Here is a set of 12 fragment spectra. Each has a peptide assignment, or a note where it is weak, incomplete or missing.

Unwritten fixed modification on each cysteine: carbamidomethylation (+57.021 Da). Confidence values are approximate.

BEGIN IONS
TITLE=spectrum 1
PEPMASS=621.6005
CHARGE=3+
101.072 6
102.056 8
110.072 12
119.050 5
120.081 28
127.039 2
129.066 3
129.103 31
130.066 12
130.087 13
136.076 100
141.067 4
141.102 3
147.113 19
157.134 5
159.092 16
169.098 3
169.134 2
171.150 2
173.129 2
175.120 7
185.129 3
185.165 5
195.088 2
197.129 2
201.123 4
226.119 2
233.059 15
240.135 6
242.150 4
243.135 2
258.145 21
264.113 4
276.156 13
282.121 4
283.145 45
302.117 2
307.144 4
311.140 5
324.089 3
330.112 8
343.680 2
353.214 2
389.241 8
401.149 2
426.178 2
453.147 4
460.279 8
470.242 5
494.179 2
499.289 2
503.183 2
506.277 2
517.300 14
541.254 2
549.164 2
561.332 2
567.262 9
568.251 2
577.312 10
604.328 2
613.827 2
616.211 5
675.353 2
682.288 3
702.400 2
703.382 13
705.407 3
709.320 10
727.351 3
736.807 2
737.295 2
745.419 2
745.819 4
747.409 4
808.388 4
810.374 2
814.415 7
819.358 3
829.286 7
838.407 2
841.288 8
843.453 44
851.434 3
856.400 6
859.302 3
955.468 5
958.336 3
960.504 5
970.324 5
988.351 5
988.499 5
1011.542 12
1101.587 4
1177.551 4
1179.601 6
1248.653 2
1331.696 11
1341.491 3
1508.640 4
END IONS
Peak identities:
- imm. Q, 101.072
- imm. E, 102.056
- imm. H, 110.072
- imm. F, 120.081
- y1-H2O+, 129.103
- y2-NH3++, 130.066
- y1-NH3+, 130.087
- imm. Y, 136.076
- y1+, 147.113
- int(AI-CO), 157.134
- imm. W, 159.092
- int(AI), 185.129
- int(GH), 195.088
- int(IE), 243.135
- y2-H2O+, 258.145
- int(SGH-H2O), 264.113
- y2+, 276.156
- int(SGH), 282.121
- a2+, 283.145
- b2+, 311.140
- y3+, 389.241
- y4+, 460.279
- y5+, 561.332
- y6+, 747.409
- b7-H2O+, 841.288
- b7+, 859.302
- b8-H2O+, 970.324
- b8+, 988.351
Peptide candidates: {"YFSGHENEQWTAIEK with an aluminium ion in place of three protons (+23.958 Da) (unlocalised)": "90%"}

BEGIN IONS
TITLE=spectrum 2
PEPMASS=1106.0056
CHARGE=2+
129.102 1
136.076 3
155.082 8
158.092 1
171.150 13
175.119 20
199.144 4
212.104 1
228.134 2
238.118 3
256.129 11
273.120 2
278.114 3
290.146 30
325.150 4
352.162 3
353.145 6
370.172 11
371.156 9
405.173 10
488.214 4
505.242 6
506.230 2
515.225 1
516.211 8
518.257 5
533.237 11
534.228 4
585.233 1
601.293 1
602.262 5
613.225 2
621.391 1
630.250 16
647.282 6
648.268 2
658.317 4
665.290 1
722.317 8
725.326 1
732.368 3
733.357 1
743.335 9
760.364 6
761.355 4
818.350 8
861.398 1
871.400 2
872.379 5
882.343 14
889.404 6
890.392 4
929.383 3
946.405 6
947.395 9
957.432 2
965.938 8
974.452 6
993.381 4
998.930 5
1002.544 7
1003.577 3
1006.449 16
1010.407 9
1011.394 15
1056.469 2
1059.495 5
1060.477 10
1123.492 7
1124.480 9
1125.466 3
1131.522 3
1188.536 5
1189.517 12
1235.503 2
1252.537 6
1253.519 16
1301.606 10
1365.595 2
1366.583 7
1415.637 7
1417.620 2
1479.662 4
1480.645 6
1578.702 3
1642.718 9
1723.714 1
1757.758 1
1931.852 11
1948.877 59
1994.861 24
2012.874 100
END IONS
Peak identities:
- imm. Y, 136.076
- int(PG), 155.082
- y1-NH3+, 158.092
- a2+, 171.150
- y1+, 175.119
- b2+, 199.144
- int(NL), 228.134
- int(PGT-H2O), 238.118
- int(PGT), 256.129
- y2-NH3+, 273.120
- int(YN), 278.114
- y2+, 290.146
- int(PGTN[+0.9840]), 371.156
- y3+, 405.173
- y4+, 518.257
- y5-CH4SO+, 601.293
- y5-H2O+, 647.282
- y5-NH3+, 648.268
- y6-CH4SO+, 658.317
- y5+, 665.290
- y6+, 722.317
- b7+, 732.368
- y7-CH4SO+, 818.350
- y7+, 882.343
- y8-CH4SO+, 946.405
- y8-NH3+, 993.381
- y8+, 1010.407
- y18++, 1056.469
- y9-CH4SO+, 1059.495
- y9+, 1123.492
- y10-CH4SO+, 1188.536
- y10-NH3+, 1235.503
- y10+, 1252.537
- y11+, 1365.595
- y12+, 1479.662
- y13+, 1642.718
- y14+, 1757.758
- y17-CH4SO+, 1948.877
- y17-H2O+, 1994.861
- y17+, 2012.874
Peptide candidates: {"VVPGTN[+0.9840]YNLEIQCGM[+15.9949]IDDR": "90%"}

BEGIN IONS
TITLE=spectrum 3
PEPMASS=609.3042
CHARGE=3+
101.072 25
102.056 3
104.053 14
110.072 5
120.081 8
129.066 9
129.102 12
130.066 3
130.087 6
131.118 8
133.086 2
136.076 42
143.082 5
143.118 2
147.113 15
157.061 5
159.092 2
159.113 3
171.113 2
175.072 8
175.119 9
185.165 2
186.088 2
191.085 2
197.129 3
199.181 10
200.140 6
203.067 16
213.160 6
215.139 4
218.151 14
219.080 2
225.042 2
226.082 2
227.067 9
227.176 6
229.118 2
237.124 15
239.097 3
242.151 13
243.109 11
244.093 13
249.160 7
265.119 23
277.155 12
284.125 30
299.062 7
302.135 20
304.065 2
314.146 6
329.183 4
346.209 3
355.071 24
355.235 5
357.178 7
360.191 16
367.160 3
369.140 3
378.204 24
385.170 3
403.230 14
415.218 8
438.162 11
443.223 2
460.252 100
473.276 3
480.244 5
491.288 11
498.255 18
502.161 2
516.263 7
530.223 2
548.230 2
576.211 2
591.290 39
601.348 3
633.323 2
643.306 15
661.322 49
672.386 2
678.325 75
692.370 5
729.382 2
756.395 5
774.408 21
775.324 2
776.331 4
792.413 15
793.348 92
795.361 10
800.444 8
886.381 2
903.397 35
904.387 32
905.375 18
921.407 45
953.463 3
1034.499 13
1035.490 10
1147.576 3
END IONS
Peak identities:
- imm. Q, 101.072
- imm. M, 104.053
- y1-H2O+, 129.102
- y1-NH3+, 130.087
- imm. Y, 136.076
- y1+, 147.113
- a2+, 175.072
- int(VL-CO), 185.165
- int(GQ), 186.088
- int(SM-CO), 191.085
- int(LT-H2O), 197.129
- int(LL-CO), 199.181
- y2-H2O+, 200.140
- b2+, 203.067
- int(VL), 213.160
- int(LT), 215.139
- y2+, 218.151
- int(SM), 219.080
- int(LL), 227.176
- int(TY-CO), 237.124
- int(LQ), 242.151
- int(GGQ), 243.109
- int(QD), 244.093
- int(YL-CO), 249.160
- int(TY), 265.119
- int(YL), 277.155
- b3-H2O+, 284.125
- b3+, 302.135
- int(GGQA), 314.146
- y3-NH3+, 329.183
- y3+, 346.209
- int(LLQ), 355.235
- int(LQD), 357.178
- int(LTY-H2O), 360.191
- int(LTY), 378.204
- y4+, 403.230
- b4+, 415.218
- y5-NH3+, 443.223
- y5+, 460.252
- int(LTYL), 491.288
- b5-H2O+, 498.255
- b5+, 516.263
- y6+, 591.290
- b6-H2O+, 661.322
- y7+, 678.325
- b7-H2O+, 774.408
- y8-NH3+, 776.331
- b7+, 792.413
- y8+, 793.348
- y9-H2O+, 903.397
- y9-NH3+, 904.387
- y9+, 921.407
- y10+, 1034.499
- y11+, 1147.576
Peptide candidates: {"N[+0.9840]SVLTYLLQDSMGGQAK": "99%"}

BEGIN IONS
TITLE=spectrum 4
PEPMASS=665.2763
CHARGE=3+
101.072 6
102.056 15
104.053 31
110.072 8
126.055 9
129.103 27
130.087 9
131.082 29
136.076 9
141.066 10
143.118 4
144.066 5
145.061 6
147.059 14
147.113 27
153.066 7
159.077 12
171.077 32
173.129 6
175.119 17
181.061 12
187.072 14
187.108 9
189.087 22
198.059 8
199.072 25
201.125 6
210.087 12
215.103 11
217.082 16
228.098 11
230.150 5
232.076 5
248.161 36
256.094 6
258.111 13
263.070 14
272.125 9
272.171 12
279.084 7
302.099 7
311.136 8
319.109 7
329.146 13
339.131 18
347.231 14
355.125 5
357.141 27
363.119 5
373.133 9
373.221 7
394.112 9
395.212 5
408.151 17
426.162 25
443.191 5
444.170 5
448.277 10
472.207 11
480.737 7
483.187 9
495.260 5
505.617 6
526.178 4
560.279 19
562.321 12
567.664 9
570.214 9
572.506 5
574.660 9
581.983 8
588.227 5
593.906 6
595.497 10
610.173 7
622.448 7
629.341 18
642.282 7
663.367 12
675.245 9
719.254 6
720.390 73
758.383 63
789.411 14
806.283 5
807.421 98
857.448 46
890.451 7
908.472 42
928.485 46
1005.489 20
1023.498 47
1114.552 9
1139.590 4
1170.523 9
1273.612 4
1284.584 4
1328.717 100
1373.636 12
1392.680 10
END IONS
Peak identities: nothing assigned
Peptide candidates: none found

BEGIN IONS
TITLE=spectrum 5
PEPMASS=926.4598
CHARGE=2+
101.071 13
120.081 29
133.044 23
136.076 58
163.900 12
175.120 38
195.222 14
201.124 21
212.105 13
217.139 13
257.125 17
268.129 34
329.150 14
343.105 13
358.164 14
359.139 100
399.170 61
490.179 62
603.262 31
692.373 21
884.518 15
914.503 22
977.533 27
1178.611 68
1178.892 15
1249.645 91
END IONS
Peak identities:
- imm. F, 120.081
- imm. C(cam), 133.044
- y1+, 175.120
- b3+, 359.139
- b4+, 490.179
- b5+, 603.262
- y6+, 692.373
- y9+, 977.533
- y11+, 1178.611
- y12+, 1249.645
Peptide candidates: {"[+27.9949]-AVCMIANSTAIAEVFAR": "40%"}

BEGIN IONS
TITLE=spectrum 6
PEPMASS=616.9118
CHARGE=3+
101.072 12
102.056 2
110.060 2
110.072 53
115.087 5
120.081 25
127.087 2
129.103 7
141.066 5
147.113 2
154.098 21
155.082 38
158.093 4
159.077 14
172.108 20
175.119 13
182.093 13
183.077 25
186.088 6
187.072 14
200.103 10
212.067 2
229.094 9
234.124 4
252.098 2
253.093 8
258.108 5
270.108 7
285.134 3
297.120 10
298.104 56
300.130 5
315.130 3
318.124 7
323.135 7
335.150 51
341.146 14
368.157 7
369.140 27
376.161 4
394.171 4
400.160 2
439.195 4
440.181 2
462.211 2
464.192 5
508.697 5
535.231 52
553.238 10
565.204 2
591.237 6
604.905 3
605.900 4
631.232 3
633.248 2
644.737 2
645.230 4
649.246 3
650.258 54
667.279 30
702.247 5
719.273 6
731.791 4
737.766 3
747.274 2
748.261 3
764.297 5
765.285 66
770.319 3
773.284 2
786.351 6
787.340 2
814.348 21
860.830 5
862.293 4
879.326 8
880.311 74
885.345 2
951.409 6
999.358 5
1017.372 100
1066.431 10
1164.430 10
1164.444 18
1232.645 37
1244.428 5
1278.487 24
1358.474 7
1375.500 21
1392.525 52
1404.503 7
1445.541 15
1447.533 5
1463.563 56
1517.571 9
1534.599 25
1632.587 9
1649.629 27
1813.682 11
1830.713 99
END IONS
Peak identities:
- a1+, 101.072
- imm. E, 102.056
- imm. H, 110.072
- imm. F, 120.081
- y1-NH3+, 158.093
- int(AD-CO), 159.077
- a2+, 172.108
- y1+, 175.119
- b2-H2O+, 182.093
- b2-NH3+, 183.077
- int(AN), 186.088
- int(AD), 187.072
- b2+, 200.103
- int(NN), 229.094
- int(HD), 253.093
- int(ADA), 258.108
- int(FH), 285.134
- b3-H2O+, 297.120
- b3-NH3+, 298.104
- int(ANN), 300.130
- b3+, 315.130
- y2-NH3+, 318.124
- y2+, 335.150
- b4-H2O+, 368.157
- b4-NH3+, 369.140
- int(NNF), 376.161
- int(FHD), 400.160
- b5-H2O+, 439.195
- b5-NH3+, 440.181
- y3+, 464.192
- y4+, 535.231
- b6-H2O+, 553.238
- b11-H2O++, 591.237
- y10-NH3++, 631.232
- b12-NH3++, 649.246
- y5+, 650.258
- b7-H2O+, 667.279
- y6-H2O+, 747.274
- y6-NH3+, 748.261
- y6+, 765.285
- b8-H2O+, 814.348
- y15++, 860.830
- y7+, 880.311
- b9-H2O+, 951.409
- y8-H2O+, 999.358
- y8+, 1017.372
- b10-H2O+, 1066.431
- y9+, 1164.444
- y10+, 1278.487
- y11-NH3+, 1375.500
- y11+, 1392.525
- y12-H2O+, 1445.541
- y12+, 1463.563
- y13-NH3+, 1517.571
- y13+, 1534.599
- y14+, 1649.629
Peptide candidates: {"QADAANNFHDN[+0.9840]DAECR": "99%"}

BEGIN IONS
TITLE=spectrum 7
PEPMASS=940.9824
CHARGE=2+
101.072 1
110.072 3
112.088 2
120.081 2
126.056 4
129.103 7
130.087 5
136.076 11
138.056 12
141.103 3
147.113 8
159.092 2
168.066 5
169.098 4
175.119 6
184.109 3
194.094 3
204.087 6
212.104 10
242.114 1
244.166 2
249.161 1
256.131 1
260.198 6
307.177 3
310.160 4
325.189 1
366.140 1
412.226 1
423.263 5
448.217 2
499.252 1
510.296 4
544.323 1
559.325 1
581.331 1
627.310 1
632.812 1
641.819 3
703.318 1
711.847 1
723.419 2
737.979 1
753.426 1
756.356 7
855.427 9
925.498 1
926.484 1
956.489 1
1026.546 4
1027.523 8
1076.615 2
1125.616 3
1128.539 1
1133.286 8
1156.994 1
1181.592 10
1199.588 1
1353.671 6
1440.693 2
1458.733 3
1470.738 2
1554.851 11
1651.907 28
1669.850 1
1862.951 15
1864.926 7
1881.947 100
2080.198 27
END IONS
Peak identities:
- a1+, 101.072
- y1-H2O+, 129.103
- y1-NH3+, 130.087
- imm. Y, 136.076
- y1+, 147.113
- a2+, 184.109
- b2-H2O+, 194.094
- b2+, 212.104
- y2+, 260.198
- b3-H2O+, 307.177
- b3+, 325.189
- b4+, 412.226
- y3+, 423.263
- b5+, 499.252
- y4+, 510.296
- y5+, 581.331
- b6+, 627.310
- y7+, 753.426
- b7+, 756.356
- b8+, 855.427
- y9+, 925.498
- y10+, 1026.546
- b10+, 1027.523
- y11+, 1125.616
- b11+, 1128.539
- b12-H2O+, 1181.592
- b12+, 1199.588
- b14-H2O+, 1353.671
- b15-H2O+, 1440.693
- b15+, 1458.733
- y16+, 1669.850
Peptide candidates: {"QT[-18.0106]LSSQEVTATATASYLK": "85%"}

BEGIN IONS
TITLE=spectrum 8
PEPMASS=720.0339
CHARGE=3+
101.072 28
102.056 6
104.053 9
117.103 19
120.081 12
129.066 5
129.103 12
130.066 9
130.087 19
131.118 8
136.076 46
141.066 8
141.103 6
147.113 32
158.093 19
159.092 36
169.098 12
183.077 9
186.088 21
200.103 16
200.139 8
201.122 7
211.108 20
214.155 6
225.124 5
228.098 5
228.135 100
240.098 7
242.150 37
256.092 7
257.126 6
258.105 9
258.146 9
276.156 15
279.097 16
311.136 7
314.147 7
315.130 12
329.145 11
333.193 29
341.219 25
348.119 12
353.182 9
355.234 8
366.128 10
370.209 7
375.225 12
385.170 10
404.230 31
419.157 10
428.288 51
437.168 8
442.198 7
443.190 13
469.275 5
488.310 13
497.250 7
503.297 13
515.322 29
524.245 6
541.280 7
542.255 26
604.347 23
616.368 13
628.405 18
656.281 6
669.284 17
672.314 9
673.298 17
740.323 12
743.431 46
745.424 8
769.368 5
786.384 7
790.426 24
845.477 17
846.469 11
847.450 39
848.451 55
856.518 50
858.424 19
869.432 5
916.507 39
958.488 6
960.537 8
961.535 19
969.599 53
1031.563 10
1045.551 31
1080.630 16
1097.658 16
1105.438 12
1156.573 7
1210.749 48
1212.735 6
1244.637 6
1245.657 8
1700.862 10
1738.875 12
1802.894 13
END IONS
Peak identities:
- imm. Q, 101.072
- imm. E, 102.056
- imm. M, 104.053
- y1-H2O+, 129.103
- y1-NH3+, 130.087
- y1+, 147.113
- a2+, 158.093
- b2+, 186.088
- y2-H2O+, 258.146
- y2+, 276.156
- b3+, 315.130
- int(AQ[+0.9840]Q), 329.145
- int(QLV), 341.219
- int(QQL), 370.209
- y3+, 375.225
- b4+, 443.190
- int(QQLV), 469.275
- y4+, 488.310
- b5-H2O+, 524.245
- b5+, 542.255
- y5+, 616.368
- b6+, 673.298
- b7+, 786.384
- y7+, 845.477
- y8+, 916.507
- y9+, 1045.551
Peptide candidates: {"NAQ[+0.9840]QVMLQAQEATQQLVEK": "55%", "NAQQ[+0.9840]VMLQAQEATQQLVEK": "35%", "N[+0.9840]AQQVMLQAQEATQQLVEK": "5%"}

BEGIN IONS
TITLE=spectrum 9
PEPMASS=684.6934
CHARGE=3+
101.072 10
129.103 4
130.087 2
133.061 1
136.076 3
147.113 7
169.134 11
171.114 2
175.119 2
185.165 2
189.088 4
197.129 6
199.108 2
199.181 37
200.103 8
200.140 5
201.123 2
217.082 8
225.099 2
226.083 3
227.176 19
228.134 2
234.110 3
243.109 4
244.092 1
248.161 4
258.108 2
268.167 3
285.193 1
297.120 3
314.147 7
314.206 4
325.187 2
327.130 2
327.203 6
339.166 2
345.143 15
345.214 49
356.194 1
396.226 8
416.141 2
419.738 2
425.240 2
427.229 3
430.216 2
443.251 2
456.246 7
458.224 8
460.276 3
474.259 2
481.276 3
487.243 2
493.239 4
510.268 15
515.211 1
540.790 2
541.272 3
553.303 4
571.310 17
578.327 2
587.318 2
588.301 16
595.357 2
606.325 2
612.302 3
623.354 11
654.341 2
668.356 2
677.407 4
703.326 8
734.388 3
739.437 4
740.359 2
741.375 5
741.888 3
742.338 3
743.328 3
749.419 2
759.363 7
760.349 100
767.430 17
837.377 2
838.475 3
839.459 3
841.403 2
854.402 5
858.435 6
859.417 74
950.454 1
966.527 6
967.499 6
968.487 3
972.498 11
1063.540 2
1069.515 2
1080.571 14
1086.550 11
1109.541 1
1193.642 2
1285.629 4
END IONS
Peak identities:
- imm. Q, 101.072
- y1-H2O+, 129.103
- y1-NH3+, 130.087
- y1+, 147.113
- int(PV-CO), 169.134
- int(VA), 171.114
- int(SE-CO), 189.088
- int(PV), 197.129
- int(PT), 199.108
- a2+, 199.181
- int(AQ), 200.103
- int(NL-CO), 200.140
- int(IS), 201.123
- int(SE), 217.082
- b2+, 227.176
- int(NL), 228.134
- int(QN), 243.109
- int(NQ[+0.9840]), 244.092
- y2+, 248.161
- int(EQ), 258.108
- int(PVA), 268.167
- int(AQN), 314.147
- b3+, 314.206
- int(QPV), 325.187
- int(SEQ-H2O), 327.130
- y3-H2O+, 327.203
- int(SEQ), 345.143
- y3+, 345.214
- int(QNL), 356.194
- int(QPVA), 396.226
- int(GDNQ[+0.9840]), 416.141
- b4-H2O+, 425.240
- int(AQNL), 427.229
- y8++, 430.216
- b4+, 443.251
- y4-H2O+, 456.246
- int(ISEQ), 458.224
- y4+, 474.259
- int(PVAQN), 510.268
- b5-H2O+, 553.303
- b5+, 571.310
- y5+, 588.301
- int(PVAQNL), 623.354
- b6+, 668.356
- y6+, 703.326
- a7+, 739.437
- y7-H2O+, 742.338
- y7-NH3+, 743.328
- b7-H2O+, 749.419
- y7+, 760.349
- b7+, 767.430
- b8+, 838.475
- y8-H2O+, 841.403
- y8+, 859.417
- b9+, 966.527
- y9+, 972.498
- b10-NH3+, 1063.540
- y10-NH3+, 1069.515
- b10+, 1080.571
- y10+, 1086.550
- b11+, 1193.642
- y12+, 1285.629
Peptide candidates: {"LISEQPVAQNLVGDNQ[+0.9840]PTK": "80%", "LISEQPVAQNLVGDN[+0.9840]QPTK": "20%"}

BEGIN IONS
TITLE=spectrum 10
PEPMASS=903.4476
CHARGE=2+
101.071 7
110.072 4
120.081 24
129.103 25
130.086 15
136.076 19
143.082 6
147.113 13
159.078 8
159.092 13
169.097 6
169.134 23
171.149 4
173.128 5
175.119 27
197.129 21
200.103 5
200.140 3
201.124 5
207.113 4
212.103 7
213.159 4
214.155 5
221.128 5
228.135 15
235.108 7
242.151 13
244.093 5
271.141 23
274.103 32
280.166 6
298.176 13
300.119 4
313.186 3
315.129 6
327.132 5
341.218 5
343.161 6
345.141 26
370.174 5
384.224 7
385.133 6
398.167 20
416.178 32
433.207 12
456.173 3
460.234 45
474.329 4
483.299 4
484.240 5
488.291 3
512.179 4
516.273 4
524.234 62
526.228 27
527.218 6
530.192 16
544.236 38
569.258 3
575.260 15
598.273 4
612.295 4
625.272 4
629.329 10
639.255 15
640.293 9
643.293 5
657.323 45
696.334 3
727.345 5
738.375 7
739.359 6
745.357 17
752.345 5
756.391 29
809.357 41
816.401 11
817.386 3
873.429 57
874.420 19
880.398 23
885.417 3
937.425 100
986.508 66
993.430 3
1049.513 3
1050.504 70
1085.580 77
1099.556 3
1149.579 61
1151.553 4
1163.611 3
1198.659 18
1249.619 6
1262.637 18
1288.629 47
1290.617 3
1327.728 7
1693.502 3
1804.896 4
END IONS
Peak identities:
- imm. Q, 101.071
- int(AA), 143.082
- b2+, 159.078
- y1+, 175.119
- int(AQ), 200.103
- int(IV), 213.159
- int(QI-CO), 214.155
- int(QI), 242.151
- int(GDA), 244.093
- int(AAQ), 271.141
- b3+, 274.103
- int(AQI), 313.186
- int(GDAA), 315.129
- b4-H2O+, 327.132
- int(QIV), 341.218
- b4+, 345.141
- int(AAQI), 384.224
- b5-H2O+, 398.167
- b5+, 416.178
- y4-CH4SO+, 460.234
- y4+, 524.234
- b6-H2O+, 526.228
- b6-NH3+, 527.218
- b6+, 544.236
- y5-CH4SO+, 575.260
- a7+, 629.329
- y5+, 639.255
- b7-NH3+, 640.293
- b7+, 657.323
- b8-H2O+, 738.375
- b8-NH3+, 739.359
- y6+, 752.345
- b8+, 756.391
- y7+, 809.357
- y8-CH4SO+, 816.401
- y9-CH4SO+, 873.429
- y8+, 880.398
- y9+, 937.425
- y10-CH4SO+, 986.508
- y10+, 1050.504
- y11-CH4SO+, 1085.580
- y11+, 1149.579
- y12-CH4SO+, 1198.659
Peptide candidates: {"TGDAAQIVIGAGIN[+0.9840]MAM[+15.9949]R": "65%", "TGDAAQIVIGAGIN[+0.9840]M[+15.9949]AMR": "35%"}

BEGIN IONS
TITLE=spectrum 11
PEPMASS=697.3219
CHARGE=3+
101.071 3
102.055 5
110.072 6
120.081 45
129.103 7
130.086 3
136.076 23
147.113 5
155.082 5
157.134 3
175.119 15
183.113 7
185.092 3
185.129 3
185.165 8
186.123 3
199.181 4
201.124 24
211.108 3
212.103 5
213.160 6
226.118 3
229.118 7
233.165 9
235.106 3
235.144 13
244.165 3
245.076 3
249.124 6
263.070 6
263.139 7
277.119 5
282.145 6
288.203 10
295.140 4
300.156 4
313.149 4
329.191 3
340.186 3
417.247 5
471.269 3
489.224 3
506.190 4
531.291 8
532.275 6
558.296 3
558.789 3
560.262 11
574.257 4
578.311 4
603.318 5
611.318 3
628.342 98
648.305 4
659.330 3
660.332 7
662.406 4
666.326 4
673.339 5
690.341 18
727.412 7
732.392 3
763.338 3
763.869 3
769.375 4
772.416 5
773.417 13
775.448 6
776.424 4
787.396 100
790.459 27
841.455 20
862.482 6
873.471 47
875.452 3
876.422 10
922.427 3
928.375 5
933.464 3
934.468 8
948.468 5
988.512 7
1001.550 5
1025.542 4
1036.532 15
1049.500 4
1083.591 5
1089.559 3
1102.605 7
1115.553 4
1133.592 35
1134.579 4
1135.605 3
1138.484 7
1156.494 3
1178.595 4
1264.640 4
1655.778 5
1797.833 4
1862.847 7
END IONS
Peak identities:
- a1+, 102.055
- imm. H, 110.072
- imm. F, 120.081
- y1+, 175.119
- a2+, 201.124
- b2-H2O+, 211.108
- b2+, 229.118
- b3-H2O+, 282.145
- y2+, 288.203
- b3+, 300.156
- y3+, 417.247
- y4+, 532.275
- y5+, 603.318
- b7-H2O+, 648.305
- b7+, 666.326
- y6+, 690.341
- y13++, 763.338
- y7-H2O+, 769.375
- y7+, 787.396
- b9-H2O+, 876.422
- y17-H2O++, 922.427
- y8+, 934.468
- y9+, 1049.500
- b11-H2O+, 1138.484
- b11+, 1156.494
- y15-CH4SO+, 1655.778
- y17-CH4SO+, 1797.833
Peptide candidates: {"EVAAGHTN[+0.9840]IM[+15.9949]DFPSADEIR": "95%"}

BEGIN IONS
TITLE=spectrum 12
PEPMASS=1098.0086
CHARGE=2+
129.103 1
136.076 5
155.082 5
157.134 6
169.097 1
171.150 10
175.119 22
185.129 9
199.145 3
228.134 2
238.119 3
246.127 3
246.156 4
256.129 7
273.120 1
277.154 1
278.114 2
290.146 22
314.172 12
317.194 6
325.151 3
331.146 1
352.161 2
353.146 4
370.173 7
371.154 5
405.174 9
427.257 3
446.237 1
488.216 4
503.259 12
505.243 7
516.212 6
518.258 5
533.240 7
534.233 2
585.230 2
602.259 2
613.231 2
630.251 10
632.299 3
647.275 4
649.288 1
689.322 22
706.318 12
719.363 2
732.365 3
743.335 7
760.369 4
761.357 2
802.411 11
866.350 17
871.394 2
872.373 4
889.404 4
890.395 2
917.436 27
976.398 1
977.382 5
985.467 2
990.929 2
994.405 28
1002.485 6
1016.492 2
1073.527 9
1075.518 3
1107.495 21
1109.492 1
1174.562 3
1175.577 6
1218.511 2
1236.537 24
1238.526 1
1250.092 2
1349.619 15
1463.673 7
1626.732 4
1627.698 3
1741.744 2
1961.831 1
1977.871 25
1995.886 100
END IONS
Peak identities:
- imm. Y, 136.076
- a2+, 171.150
- y1+, 175.119
- b2+, 199.145
- int(PGT-H2O), 238.119
- int(PGT), 256.129
- y2-NH3+, 273.120
- y2+, 290.146
- int(PGTN[+0.9840]), 371.154
- y3+, 405.174
- y4+, 518.258
- y5+, 649.288
- y6+, 706.318
- b7+, 732.365
- y7+, 866.350
- y14++, 871.394
- y8-H2O+, 976.398
- y8-NH3+, 977.382
- y8+, 994.405
- y9+, 1107.495
- y10-H2O+, 1218.511
- y10+, 1236.537
- y11+, 1349.619
- y12+, 1463.673
- y13+, 1626.732
- y14+, 1741.744
Peptide candidates: {"VVPGTN[+0.9840]YNLEIQCGMIDDR": "95%"}

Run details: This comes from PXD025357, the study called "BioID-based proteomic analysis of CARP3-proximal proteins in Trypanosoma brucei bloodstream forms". In terms of species, the sample is from Trypanosoma brucei. The proteins had been digested by trypsin. Spectra were acquired on Q Exactive. Charge deconvolution was applied to those fragments whose charge was readable.